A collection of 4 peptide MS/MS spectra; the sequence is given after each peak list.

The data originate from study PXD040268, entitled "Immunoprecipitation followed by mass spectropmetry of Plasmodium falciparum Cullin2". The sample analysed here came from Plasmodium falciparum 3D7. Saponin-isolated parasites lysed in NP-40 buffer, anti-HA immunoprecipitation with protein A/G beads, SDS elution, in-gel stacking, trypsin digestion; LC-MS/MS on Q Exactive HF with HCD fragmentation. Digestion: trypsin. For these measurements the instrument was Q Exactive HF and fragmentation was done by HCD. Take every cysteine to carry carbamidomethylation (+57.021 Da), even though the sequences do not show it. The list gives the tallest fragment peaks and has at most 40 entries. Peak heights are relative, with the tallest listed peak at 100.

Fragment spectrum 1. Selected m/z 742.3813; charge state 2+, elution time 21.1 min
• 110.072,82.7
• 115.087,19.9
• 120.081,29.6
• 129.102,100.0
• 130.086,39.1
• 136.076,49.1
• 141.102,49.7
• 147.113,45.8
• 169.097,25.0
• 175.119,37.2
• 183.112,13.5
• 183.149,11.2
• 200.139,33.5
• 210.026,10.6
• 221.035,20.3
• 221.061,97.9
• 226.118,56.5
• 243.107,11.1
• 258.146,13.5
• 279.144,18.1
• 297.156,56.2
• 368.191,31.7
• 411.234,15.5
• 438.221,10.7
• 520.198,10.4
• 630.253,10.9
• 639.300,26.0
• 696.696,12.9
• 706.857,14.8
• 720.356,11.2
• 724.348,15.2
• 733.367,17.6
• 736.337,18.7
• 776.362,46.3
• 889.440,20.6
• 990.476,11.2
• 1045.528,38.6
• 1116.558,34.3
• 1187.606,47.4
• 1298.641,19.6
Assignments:
- y1 +K, 147.113
- y5, 639.300
- y6 +H, 776.362
- y7 +I, 889.440
- y9 +GV, 1045.528
- y10 +A, 1116.558
- y11 +A, 1187.606
- y13^2 +PQ, 706.857
- b2 +AP, 169.097
- b3 +Q, 297.156
- b4 +A, 368.191
- y1-H2O, 129.102
- y1-NH3, 130.086
- y2-H2O, 258.146
- y12-NH3, 1298.641
- b3-H2O, 279.144
- a2, 141.102
- p-H2O^2, 733.367
- int PQ, 226.118
- immonium H, 110.072
- immonium F, 120.081
First choice: APQAAGVIHTDFEK
Assignment confidence: confident, 99%

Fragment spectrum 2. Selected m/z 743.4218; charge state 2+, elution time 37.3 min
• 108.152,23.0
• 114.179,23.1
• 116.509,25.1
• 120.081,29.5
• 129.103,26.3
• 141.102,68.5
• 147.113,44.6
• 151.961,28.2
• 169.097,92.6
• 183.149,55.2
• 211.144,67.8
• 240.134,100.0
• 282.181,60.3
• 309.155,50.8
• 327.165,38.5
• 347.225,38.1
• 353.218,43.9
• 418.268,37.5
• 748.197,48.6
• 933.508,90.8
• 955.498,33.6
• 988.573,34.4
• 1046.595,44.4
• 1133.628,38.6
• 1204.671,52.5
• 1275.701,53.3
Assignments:
- y1 +K, 147.113
- y3 +TV, 347.225
- y4 +A, 418.268
- y9, 933.508
- y10 +L, 1046.595
- y11 +S, 1133.628
- y12 +A, 1204.671
- y13 +A, 1275.701
- b2 +LP, 211.144
- b3 +A, 282.181
- b4 +A, 353.218
- b10, 955.498
- y1-H2O, 129.103
- a2, 183.149
- int PA-CO, 141.102
- int PA, 169.097
- int PAA, 240.134
- int PAAS, 327.165
First choice: LPAASLGDMVLATVK
Assignment confidence: confident, 99%

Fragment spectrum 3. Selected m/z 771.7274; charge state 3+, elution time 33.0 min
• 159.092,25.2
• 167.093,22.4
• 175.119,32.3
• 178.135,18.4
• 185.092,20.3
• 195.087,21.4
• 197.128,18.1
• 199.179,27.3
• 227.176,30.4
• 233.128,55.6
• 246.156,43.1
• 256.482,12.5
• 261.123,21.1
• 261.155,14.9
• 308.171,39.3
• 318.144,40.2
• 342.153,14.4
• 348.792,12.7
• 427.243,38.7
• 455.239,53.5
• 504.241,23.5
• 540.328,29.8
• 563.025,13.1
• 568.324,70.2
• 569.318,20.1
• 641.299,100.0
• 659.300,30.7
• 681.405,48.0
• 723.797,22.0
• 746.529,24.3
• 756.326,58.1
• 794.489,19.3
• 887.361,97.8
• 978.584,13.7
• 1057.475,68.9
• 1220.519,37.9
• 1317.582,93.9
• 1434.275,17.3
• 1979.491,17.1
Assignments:
- y1 +R, 175.119
- y2 +A, 246.156
- y4 +EE, 504.241
- y5 +H, 641.299
- y6 +D, 756.326
- y7 +M, 887.361
- y9 +GI, 1057.475
- y10 +Y, 1220.519
- y11 +P, 1317.582
- y11^2, 659.300
- b2 +LF, 261.155
- b4 +GH, 455.239
- b5 +L, 568.324
- b6 +I, 681.405
- b7 +L, 794.489
- b9-H2O, 978.584
- a4, 427.243
- a5, 540.328
- int GH-CO, 167.093
- int GH, 195.087
- int LI-CO, 199.179
- int LI, 227.176
- int PY-CO, 233.128
- int PY, 261.123
- int GHL, 308.171
- int PYG, 318.144
- int FGH, 342.153
First choice: LFGHLILTTPYGIMDHEEAR
Assignment confidence: confident, 99%

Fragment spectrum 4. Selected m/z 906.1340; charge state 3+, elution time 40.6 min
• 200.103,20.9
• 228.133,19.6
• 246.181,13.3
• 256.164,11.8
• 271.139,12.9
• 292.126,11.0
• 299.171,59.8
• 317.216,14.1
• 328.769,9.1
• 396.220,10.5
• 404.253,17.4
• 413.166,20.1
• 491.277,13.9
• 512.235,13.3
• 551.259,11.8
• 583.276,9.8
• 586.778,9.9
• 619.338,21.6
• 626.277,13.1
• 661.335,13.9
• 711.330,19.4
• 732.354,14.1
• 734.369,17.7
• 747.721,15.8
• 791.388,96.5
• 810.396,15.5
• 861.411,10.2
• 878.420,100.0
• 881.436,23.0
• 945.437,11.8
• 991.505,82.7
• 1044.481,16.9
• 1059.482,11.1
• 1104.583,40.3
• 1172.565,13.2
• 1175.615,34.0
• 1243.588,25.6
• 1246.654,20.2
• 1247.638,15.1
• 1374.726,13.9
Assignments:
- y2 +VK, 246.181
- y3 +A, 317.216
- y4 +S, 404.253
- y5 +S, 491.277
- y6 +Q, 619.338
- y7 +D, 734.369
- y8 +G, 791.388
- y9 +S, 878.420
- y10 +L, 991.505
- y11 +I, 1104.583
- y12 +A, 1175.615
- y13 +A, 1246.654
- y14 +Q, 1374.726
- b3 +AIN, 299.171
- b4 +P, 396.220
- b7 +DEA, 711.330
- b8 +V, 810.396
- b9 +A, 881.436
- b10 +Y, 1044.481
- b12 +GA, 1172.565
- b13 +A, 1243.588
- y9-NH3, 861.411
- int QA, 200.103
- int IN, 228.133
- int AAI, 256.164
- int QAA, 271.139
- int AYG, 292.126
- int PDEA, 413.166
- int PDEAV, 512.235
First choice: AINPDEAVAYGAAVQAAILSGDQSSAVK
Assignment confidence: confident, 99%